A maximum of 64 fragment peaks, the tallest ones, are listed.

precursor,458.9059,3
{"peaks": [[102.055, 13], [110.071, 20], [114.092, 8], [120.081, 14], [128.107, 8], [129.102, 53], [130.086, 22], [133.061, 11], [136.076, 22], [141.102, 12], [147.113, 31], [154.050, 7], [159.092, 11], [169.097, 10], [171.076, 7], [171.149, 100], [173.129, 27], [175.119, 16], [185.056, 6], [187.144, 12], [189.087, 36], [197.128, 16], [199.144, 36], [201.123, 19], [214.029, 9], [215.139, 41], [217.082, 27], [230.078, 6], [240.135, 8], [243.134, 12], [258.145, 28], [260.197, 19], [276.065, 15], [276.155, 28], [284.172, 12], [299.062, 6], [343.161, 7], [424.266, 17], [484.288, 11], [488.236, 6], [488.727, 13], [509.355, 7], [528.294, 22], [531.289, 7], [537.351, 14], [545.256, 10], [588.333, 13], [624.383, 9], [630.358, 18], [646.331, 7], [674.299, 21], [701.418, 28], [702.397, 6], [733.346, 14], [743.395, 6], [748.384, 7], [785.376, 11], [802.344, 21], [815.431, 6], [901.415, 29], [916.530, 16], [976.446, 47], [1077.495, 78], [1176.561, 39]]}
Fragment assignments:
mz,ion
147.113,y1
276.155,y2
733.346,y6
976.446,y8
488.727,y8++
1077.495,y9
1176.561,y10
199.144,b2
129.102,y1-H2O
130.086,y1-NH3
258.145,y2-H2O
901.415,y7-H2O
171.149,a2
102.055,Imm-E
159.092,Imm-W
Sequence: VVVTGWGREDEK
Probability correct: 99%
Mods: none | Theoretical neutral mass: 1373.6939 Da | Explained intensity: 44% | Observed mass: 1373.696 Da | Order not shown by the fragments: G5-W6, G7-D10

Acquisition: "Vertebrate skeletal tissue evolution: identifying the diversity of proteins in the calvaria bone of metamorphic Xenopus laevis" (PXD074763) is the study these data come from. Derived from Xenopus laevis. Conditions of this sample: material: calvaria bone (frontoparietal); time: stage NF60 (metamorphic tadpole). Digestion protease: trypsin. Acquisition instrument: Q Exactive HF-X. Note that fragments of known charge are reported as if singly charged.